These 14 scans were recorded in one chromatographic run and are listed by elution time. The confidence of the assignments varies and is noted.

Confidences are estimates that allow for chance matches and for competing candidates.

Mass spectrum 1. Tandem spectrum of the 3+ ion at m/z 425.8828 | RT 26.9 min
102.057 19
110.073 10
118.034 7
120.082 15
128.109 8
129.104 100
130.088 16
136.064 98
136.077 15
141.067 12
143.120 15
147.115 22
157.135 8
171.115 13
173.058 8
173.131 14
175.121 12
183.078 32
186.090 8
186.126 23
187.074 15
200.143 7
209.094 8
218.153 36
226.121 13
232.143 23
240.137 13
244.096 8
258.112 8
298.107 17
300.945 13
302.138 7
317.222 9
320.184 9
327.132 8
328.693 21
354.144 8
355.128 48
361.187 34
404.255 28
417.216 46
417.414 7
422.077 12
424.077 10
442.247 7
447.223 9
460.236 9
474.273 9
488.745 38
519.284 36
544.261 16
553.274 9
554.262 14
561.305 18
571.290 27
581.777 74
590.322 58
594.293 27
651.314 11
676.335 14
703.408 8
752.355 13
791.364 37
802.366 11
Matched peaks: y1+ 175.121; y2+ 232.143; y3+ 361.187; y4+ 474.273; y5+ 561.305; y6+ 676.335; y7+ 791.364; y8++ 460.236; y9++ 488.745; y11++ 581.777; b2+ 171.115; b8+ 802.366; y10-H2O++ 544.261; a2+ 143.120; internal GEG 244.096; imm. E 102.057
Candidate: LGEGKDDSIEGR
Confidence: 0.99
Lower-ranked matches: none
Modified residues: none

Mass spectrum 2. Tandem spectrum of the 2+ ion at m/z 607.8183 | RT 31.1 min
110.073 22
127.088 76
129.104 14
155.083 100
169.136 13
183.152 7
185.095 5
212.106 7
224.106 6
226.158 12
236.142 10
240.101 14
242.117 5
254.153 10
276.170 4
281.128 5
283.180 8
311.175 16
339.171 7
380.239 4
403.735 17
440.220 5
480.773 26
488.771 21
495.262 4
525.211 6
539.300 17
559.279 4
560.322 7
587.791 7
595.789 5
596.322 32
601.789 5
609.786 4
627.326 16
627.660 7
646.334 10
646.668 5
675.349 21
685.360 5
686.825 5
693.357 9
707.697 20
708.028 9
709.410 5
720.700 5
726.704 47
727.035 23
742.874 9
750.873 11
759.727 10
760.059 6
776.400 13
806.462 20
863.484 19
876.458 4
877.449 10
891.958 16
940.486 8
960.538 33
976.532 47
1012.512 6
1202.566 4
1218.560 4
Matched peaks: y2+ 276.170; y5+ 560.322; y8+ 876.458; b2+ 240.101; b3+ 339.171; b4+ 440.220; a2+ 212.106; a3+ 311.175
Candidate: [Gln->pyro-Glu]-QQVTTNGQVTR
Confidence: 0.90
Lower-ranked matches: none
Modified residues: cyclisation to pyroglutamate on the N-terminus

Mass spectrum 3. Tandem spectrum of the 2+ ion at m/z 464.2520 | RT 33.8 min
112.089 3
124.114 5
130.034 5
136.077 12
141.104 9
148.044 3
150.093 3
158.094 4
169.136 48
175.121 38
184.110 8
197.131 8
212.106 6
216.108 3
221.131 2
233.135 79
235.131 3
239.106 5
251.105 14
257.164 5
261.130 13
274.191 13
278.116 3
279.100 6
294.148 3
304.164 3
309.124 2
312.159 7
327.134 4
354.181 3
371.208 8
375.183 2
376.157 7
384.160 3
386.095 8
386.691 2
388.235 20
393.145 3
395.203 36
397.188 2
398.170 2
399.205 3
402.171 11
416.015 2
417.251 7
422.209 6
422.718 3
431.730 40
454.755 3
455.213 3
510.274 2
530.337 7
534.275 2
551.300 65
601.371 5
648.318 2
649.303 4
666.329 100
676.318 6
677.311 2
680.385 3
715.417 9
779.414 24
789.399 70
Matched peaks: y1+ 175.121; y2+ 304.164; y3+ 417.251; y4+ 530.337; y5+ 601.371; y6+ 715.417; b3+ 327.134; b4+ 398.170; y1-NH3+ 158.094; b3-H2O+ 309.124; imm. R-NH3 112.089
Candidate: [Gln->pyro-Glu]-QTNALLER
Confidence: 0.90
Lower-ranked matches: none
Modified residues: cyclisation to pyroglutamate on the N-terminus
Protein's organism: Leuconostoc gasicomitatum
Likely also present: M[Oxidation]LDYNVR, charge 2, m/z 463.73; its peaks: b2+ 261.130; y2+ 274.191; b3+ 376.157; y3+ 388.235; y4+ 551.300; y5+ 666.329; y6+ 779.414

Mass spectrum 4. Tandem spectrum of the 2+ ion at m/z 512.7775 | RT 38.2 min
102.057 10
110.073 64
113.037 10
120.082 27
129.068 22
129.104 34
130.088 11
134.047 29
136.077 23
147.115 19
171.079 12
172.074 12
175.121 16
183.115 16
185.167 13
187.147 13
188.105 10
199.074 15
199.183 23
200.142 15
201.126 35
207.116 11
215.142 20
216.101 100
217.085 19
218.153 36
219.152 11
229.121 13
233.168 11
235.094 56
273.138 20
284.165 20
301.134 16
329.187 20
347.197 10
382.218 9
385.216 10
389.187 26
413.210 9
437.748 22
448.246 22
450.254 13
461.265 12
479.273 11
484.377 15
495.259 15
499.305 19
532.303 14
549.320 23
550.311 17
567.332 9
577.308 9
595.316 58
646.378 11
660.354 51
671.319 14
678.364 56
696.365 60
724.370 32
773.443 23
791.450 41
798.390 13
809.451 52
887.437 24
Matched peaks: y1+ 147.115; y2+ 218.153; y3+ 347.197; y4+ 448.246; y5+ 595.316; y6+ 696.365; y7+ 809.451; b2+ 216.101; b3+ 329.187; b5+ 577.308; y1-H2O+ 129.104; y1-NH3+ 130.088; y2-H2O+ 200.142; y2-NH3+ 201.126; b2-NH3+ 199.074; b4-NH3+ 413.210; a2+ 188.105; imm. E 102.057; imm. F 120.082
Candidate: TNLTFTEAK
Confidence: 0.99
Lower-ranked matches: none
Modified residues: none
Protein's organism: Leuconostoc gasicomitatum

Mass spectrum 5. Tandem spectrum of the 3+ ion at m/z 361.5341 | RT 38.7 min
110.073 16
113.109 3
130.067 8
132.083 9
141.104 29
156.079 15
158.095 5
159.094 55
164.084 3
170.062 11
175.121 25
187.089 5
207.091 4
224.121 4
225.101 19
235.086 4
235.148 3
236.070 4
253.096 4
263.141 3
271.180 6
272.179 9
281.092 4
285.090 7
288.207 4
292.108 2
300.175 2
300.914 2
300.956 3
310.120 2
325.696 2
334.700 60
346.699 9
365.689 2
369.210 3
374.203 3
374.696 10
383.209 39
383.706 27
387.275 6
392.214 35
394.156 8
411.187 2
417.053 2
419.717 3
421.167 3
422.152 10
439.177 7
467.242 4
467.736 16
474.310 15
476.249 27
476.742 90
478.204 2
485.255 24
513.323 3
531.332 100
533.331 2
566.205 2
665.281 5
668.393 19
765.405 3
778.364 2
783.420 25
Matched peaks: y5+ 476.249; y8+ 783.420; y8++ 392.214; b2+ 300.175; b7+ 765.405; b7++ 383.209; y8-NH3++ 383.706; b7-H2O++ 374.203; a2+ 272.179; imm. H 110.073; imm. W 159.094
Candidate: WIHVAGTNGK
Confidence: 0.65
Lower-ranked matches: none
Likely also present: LWNHGSVIR, charge 3, m/z 361.21; its peaks: y1+ 175.121; y2+ 288.207; y3+ 387.275; y4+ 474.310; y5+ 531.332; y6+ 668.393

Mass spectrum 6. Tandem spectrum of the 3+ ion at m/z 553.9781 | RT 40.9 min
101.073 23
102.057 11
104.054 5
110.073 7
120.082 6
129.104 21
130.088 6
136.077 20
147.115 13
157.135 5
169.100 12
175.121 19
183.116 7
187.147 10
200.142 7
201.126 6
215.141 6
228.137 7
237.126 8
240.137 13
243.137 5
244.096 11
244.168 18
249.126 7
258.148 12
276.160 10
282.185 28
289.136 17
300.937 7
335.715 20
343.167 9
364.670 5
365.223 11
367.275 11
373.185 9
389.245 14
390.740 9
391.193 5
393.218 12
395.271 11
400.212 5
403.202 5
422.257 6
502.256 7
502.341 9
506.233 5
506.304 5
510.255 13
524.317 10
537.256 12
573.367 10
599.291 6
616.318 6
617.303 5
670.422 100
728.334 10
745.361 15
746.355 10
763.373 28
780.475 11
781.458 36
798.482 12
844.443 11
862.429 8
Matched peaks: y1+ 147.115; y2+ 276.160; y3+ 389.245; y5+ 573.367; y6+ 670.422; y6++ 335.715; y7+ 798.482; b2+ 258.148; b6+ 763.373; y1-H2O+ 129.104; y1-NH3+ 130.088; y7-H2O+ 780.475; y7-NH3+ 781.458; y7-H2O++ 390.740; b2-H2O+ 240.137; b3-H2O+ 403.202; b5-H2O+ 616.318; b5-NH3+ 617.303; b6-H2O+ 745.361; b6-H2O++ 373.185; a1+ 102.057; a3+ 393.218; internal PA 169.100; internal VQ-CO 200.142; internal IE-CO 215.141; internal VQ 228.137; internal IE 243.137; internal NE 244.096; internal PAL 282.185; internal VNE 343.167; internal PALI 395.271; internal YVNE 506.233; internal PALIE 524.317; imm. Q 101.073; imm. Y 136.077
Candidate: EKYVNEVQPALIEK
Confidence: 0.99
Lower-ranked matches: none
Modified residues: none
Protein's organism: Leuconostoc gelidum

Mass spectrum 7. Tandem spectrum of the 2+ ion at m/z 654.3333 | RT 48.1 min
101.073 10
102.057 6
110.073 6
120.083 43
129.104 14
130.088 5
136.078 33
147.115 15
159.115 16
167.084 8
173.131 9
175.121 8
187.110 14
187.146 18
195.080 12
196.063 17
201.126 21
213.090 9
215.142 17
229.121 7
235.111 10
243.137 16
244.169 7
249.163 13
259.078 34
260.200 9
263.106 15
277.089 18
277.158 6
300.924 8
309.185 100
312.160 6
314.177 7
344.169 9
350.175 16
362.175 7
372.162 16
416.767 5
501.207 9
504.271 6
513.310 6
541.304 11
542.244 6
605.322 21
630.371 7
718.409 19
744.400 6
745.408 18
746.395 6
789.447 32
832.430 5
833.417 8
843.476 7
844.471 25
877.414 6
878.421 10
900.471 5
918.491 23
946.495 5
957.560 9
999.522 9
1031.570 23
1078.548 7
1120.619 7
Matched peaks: y1+ 147.115; y2+ 260.200; y4+ 504.271; y5+ 605.322; y6+ 718.409; y7+ 789.447; y8+ 918.491; y9+ 1031.570; b2+ 277.089; y1-H2O+ 129.104; y1-NH3+ 130.088; y8-H2O+ 900.471; b2-CH4SO+ 213.090; b2-H2O+ 259.078; b3-H2O+ 372.162; b4-H2O+ 501.207; a1+ 102.057; a3+ 362.175; internal LEA 314.177
Candidate: EM[Oxidation]LEALTDEIK
Confidence: 0.99
Lower-ranked matches: none
Modified residues: oxidation on M2

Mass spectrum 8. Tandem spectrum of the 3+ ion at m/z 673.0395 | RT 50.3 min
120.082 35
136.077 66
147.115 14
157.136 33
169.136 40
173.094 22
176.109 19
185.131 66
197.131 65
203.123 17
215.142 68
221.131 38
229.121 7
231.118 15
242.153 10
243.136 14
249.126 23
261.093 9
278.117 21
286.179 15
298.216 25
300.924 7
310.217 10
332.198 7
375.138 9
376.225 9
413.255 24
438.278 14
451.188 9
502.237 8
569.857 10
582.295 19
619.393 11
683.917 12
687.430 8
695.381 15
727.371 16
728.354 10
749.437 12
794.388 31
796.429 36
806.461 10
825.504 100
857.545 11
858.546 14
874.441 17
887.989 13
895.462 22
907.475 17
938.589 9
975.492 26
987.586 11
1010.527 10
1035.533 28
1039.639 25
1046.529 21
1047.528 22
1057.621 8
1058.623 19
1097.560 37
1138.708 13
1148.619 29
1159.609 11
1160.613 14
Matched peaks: y1+ 147.115; y7+ 825.504; y7++ 413.255; y8+ 938.589; y9+ 1039.639; y10+ 1138.708; y10++ 569.857; y11++ 619.393; y12++ 683.917; y13++ 749.437; y14++ 806.461; y15++ 887.989; b2+ 243.136; b4-H2O+ 502.237; a2+ 215.142; internal NME 375.138; imm. Y 136.077
Candidate: EIYNMEVVTIPTNRPIK
Confidence: 0.99
Lower-ranked matches: none
Modified residues: none
Likely also present: IALATFSTYTQK, charge 2, m/z 672.37; its peaks: b2+ 185.131; b3+ 298.216; y3+ 376.225; y6+ 727.371; y7+ 874.441; y8+ 975.492; y9+ 1046.529; y10+ 1159.609

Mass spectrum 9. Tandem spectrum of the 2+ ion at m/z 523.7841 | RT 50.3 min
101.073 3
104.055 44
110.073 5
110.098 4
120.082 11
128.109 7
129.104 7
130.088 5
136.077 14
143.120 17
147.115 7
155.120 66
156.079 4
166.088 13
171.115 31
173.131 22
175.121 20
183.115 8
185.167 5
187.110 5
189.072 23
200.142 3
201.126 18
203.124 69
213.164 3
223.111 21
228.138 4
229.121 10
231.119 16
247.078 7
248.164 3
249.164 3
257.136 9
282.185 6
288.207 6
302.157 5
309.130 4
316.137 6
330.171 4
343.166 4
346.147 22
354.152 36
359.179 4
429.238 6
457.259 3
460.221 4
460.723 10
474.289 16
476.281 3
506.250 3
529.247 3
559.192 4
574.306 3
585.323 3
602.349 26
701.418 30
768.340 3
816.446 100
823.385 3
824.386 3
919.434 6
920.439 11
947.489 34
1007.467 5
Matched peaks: y1+ 175.121; y2+ 288.207; y3+ 474.289; y4+ 602.349; y5+ 701.418; y6+ 816.446; y7+ 947.489; b2+ 231.119; b3+ 346.147; y3-NH3+ 457.259; y4-NH3+ 585.323; a2+ 203.124; internal VQ-CO 200.142; internal VQ 228.138; internal MD 247.078; internal DVQ 343.166; internal DVQW 529.247; imm. Q 101.073; imm. M 104.055
Candidate: VMDVQWIR
Confidence: 0.99
Lower-ranked matches: none
Modified residues: none

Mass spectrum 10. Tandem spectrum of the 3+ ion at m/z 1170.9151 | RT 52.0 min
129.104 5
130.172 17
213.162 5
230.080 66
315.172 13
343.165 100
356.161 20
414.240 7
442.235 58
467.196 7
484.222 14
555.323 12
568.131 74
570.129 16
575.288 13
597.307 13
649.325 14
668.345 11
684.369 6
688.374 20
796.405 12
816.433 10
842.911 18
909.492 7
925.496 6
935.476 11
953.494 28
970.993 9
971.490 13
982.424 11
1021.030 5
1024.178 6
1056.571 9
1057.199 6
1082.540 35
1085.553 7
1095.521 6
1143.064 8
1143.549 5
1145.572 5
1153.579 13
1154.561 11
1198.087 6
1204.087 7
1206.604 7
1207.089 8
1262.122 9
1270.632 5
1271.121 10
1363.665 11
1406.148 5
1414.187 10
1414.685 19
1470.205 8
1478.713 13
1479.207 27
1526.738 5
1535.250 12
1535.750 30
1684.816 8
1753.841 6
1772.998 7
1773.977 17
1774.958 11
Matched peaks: y6+ 649.325; y9+ 982.424; y10+ 1095.521; y16+ 1684.816; y16++ 842.911; y18++ 935.476; y19++ 970.993; y23++ 1206.604; y24++ 1270.632; y25++ 1363.665; y26++ 1414.187; y27++ 1478.713; y28++ 1535.250; b2+ 230.080; b3+ 343.165; b4+ 442.235; b5+ 555.323; b6+ 684.369; b8+ 971.490; y1-H2O+ 129.104; y23-NH3++ 1198.087; y24-NH3++ 1262.122; y27-NH3++ 1470.205; y28-NH3++ 1526.738; b8-H2O+ 953.494; b9-NH3+ 1082.540; a3+ 315.172; a4+ 414.240; internal LV 213.162; y26++ 13C 1414.685; y27++ 13C 1479.207; y28++ 13C 1535.750
Candidate: DNLVIETWQQDEVAGKPGAINHISMDTTNADK
Confidence: 0.90
Lower-ranked matches: none
Modified residues: none
Protein's organism: Leuconostoc gelidum

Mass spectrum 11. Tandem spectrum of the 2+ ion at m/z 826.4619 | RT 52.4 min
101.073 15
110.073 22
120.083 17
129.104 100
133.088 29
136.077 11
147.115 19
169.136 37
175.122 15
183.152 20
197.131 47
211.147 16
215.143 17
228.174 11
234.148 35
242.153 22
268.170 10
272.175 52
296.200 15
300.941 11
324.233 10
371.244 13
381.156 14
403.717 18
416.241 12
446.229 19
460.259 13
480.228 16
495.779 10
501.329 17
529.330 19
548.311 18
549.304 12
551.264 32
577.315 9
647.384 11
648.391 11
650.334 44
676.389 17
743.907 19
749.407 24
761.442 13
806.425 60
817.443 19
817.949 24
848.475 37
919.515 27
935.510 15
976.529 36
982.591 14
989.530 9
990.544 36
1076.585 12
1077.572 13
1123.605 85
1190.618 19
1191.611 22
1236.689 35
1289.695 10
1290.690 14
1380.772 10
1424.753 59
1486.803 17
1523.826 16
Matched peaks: y1+ 175.122; y2+ 272.175; y3+ 371.244; y6+ 761.442; y7+ 848.475; y8+ 976.529; y9+ 1123.605; y10+ 1236.689; y12+ 1424.753; y13+ 1523.826; b2+ 228.174; b4+ 416.241; b6+ 676.389; b2-NH3+ 211.147; b3-NH3+ 268.170; parent-NH3++ 817.949; imm. Q 101.073; imm. F 120.083; imm. Y 136.077
Candidate: KVGMIFQSYNLVPR
Confidence: 0.99
Lower-ranked matches: none
Modified residues: none

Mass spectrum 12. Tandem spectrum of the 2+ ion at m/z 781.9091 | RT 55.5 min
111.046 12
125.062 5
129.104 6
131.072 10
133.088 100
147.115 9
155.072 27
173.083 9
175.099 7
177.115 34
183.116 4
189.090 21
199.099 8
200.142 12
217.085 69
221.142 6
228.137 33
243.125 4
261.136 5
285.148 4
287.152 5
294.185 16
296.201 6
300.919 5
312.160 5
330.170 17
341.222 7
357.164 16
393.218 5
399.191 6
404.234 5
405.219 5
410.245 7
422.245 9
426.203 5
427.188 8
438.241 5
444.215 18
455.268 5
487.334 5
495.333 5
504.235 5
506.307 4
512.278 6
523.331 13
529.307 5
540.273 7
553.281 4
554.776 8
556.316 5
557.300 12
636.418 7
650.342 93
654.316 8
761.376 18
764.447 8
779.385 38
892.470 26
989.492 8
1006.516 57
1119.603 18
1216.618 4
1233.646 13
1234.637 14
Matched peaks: y1+ 147.115; y2+ 294.185; y3+ 422.245; y5+ 650.342; y6+ 779.385; y7+ 892.470; y8+ 1006.516; y9+ 1119.603; y10+ 1233.646; b2+ 217.085; b3+ 330.170; b4+ 444.215; b5+ 557.300; y1-H2O+ 129.104; y3-H2O+ 404.234; y3-NH3+ 405.219; y6-H2O+ 761.376; y8-NH3+ 989.492; y10-NH3+ 1216.618; b3-H2O+ 312.160; b4-H2O+ 426.203; b4-NH3+ 427.188; b5-NH3+ 540.273; b6-NH3+ 654.316; a2+ 189.090; a5+ 529.307; internal LN-CO 200.142; internal LN 228.137; internal LNL 341.222; internal PMQ 357.164; internal LNLN 455.268; internal PMQF 504.235
Candidate: SELNLNIEPMQFK
Confidence: 0.99
Lower-ranked matches: none
Modified residues: none

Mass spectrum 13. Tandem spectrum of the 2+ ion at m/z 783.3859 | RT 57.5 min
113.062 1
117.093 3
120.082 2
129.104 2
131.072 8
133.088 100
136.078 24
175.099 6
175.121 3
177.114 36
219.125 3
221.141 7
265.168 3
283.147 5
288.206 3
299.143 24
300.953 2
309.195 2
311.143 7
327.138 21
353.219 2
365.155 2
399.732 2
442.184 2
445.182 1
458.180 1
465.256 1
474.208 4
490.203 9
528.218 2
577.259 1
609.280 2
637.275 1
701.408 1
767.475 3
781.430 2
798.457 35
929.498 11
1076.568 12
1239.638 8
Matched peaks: y1+ 175.121; y2+ 288.206; y6+ 701.408; y7+ 798.457; y7++ 399.732; y8+ 929.498; y8++ 465.256; y9+ 1076.568; y10+ 1239.638; b2+ 327.138; b3+ 490.203; b4+ 637.275; y7-NH3+ 781.430; a2+ 299.143; a4+ 609.280; internal YF-CO 283.147; internal YF 311.143; internal YFM 442.184; internal YYF 474.208; imm. F 120.082; imm. Y 136.078
Candidate: YYYFMPNGIELR
Confidence: 0.99
Lower-ranked matches: none
Modified residues: none
Protein's organism: Leuconostoc gelidum

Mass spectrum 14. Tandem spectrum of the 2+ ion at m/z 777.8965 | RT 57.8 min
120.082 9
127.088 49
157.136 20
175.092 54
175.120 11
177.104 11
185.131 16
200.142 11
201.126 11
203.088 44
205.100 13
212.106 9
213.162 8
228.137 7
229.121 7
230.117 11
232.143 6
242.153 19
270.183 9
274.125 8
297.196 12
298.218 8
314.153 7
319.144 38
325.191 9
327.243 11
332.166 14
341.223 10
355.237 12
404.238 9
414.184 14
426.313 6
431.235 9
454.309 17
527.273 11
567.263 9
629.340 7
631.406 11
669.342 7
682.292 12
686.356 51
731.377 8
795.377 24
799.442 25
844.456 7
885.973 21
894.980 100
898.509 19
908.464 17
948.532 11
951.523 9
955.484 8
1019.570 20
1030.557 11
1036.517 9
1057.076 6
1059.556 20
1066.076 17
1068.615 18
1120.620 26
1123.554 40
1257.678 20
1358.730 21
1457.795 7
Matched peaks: y1+ 175.120; y5+ 567.263; y6+ 682.292; y7+ 795.377; y8+ 908.464; y9+ 1036.517; y10+ 1123.554; b2+ 205.100; b3+ 319.144; y7-CH4SO+ 731.377; y10-CH4SO+ 1059.556; a2+ 177.104; imm. F 120.082
Candidate: GFNISQILDM[Oxidation]SASR
Confidence: 0.99
Lower-ranked matches: none
Modified residues: oxidation on M10
Protein's organism: Leuconostoc gasicomitatum

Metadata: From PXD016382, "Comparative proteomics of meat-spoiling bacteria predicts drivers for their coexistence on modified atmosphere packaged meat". The digestion used trypsin. Mass spectrometer: Q Exactive HF-X. Fragmentation method: HCD.